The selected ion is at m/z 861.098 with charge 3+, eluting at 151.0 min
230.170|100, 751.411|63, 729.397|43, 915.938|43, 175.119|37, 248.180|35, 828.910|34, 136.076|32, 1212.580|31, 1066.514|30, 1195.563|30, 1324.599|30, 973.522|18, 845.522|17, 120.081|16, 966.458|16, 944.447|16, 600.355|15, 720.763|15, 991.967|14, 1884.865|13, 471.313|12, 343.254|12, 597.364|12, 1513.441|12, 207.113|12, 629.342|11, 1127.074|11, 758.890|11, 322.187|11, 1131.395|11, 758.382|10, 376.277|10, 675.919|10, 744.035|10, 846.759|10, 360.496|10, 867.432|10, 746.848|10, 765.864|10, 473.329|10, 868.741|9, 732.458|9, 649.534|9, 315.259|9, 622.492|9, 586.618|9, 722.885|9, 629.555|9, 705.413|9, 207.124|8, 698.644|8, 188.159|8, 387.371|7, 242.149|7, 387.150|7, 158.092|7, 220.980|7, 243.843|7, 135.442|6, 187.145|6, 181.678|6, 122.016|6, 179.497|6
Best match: [+229.1629]-LQEEMLQREEAEN[+0.9840]TLQSFR [secure, 99%]
PTMs: a TMT 6/10/11-plex tag on the N-terminus and deamidation on N13 | Chemical formula: C106[13C]4H178N29[15N]O39S | Explained intensity: 51% | Bond coverage: 12 of 18 | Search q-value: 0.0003 | Protein's organism: Homo sapiens | Neutral mass: 2580.272 Da | Order not fixed by the main ion series: M5-L6, Q7-R8, A11-N13, L15-S17
Peak labels:
230.170|100 intact tag, 751.411|63 y6, 729.397|43 b4, 915.938|43 b13++, 175.119|37 y1, 248.180|35 ?, 828.910|34 ?, 136.076|32 ?, 1212.580|31 ?, 1066.514|30 y9, 1195.563|30 y10, 1324.599|30 y11, 973.522|18 b6, 845.522|17 ?, 120.081|16 Imm-F, 966.458|16 b14++, 944.447|16 ?, 600.355|15 b3, 720.763|15 ?, 991.967|14 ?, 1884.865|13 ?, 471.313|12 b2, 343.254|12 b1, 597.364|12 ?, 1513.441|12 ?, 207.113|12 ?, 629.342|11 b8++, 1127.074|11 ?, 758.890|11 b10++ 13C, 322.187|11 y2, 1131.395|11 ?, 758.382|10 b10++, 376.277|10 ?, 675.919|10 ?, 744.035|10 ?, 846.759|10 ?, 360.496|10 ?, 867.432|10 ?, 746.848|10 ?, 765.864|10 ?, 473.329|10 ?, 868.741|9 ?, 732.458|9 ?, 649.534|9 ?, 315.259|9 a1, 622.492|9 ?, 586.618|9 ?, 722.885|9 ?, 629.555|9 ?, 705.413|9 ?, 207.124|8 ?, 698.644|8 ?, 188.159|8 ?, 387.371|7 ?, 242.149|7 ?, 387.150|7 int QEE, 158.092|7 y1-NH3, 220.980|7 ?, 243.843|7 ?, 135.442|6 ?, 187.145|6 ?, 181.678|6 ?, 122.016|6 ?, 179.497|6 ?

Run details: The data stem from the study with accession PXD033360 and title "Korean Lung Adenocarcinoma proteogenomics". organism=Homo sapiens. Sample conditions: material: lung tissue; clinical group: never-smoker lung adenocarcinoma without EGFR or ALK alteration; extract: tryptic peptides, high-pH reversed-phase fraction, global proteome; fraction: 16. The proteins had been digested by trypsin. Spectra were acquired by HCD fragmentation; the instrument was Q Exactive.